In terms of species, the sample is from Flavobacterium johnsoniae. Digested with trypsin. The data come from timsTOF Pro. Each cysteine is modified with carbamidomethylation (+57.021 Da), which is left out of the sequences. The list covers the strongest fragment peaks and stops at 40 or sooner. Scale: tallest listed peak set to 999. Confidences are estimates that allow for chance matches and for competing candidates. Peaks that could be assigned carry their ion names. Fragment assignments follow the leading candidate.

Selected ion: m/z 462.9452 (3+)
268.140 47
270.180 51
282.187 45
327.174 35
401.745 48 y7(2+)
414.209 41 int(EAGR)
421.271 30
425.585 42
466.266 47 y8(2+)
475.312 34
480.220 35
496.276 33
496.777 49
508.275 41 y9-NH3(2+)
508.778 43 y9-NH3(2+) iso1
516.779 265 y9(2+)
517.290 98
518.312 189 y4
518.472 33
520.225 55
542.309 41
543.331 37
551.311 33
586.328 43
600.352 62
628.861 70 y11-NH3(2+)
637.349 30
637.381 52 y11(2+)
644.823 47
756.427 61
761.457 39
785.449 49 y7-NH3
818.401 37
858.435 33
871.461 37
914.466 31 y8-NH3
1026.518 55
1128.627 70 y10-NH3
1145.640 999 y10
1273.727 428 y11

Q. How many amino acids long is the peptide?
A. The peptide has 12 residues.

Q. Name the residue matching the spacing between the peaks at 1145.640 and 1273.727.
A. gap=128.087; residue=lysine (K); residue mass=128.095

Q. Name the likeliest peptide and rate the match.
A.
- IKITEAGRPFVR, confident, 99%

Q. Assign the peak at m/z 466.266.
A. The signal at m/z 466.266 is annotated y8(2+): the last 8 residues (EAGRPFVR), charge 2+.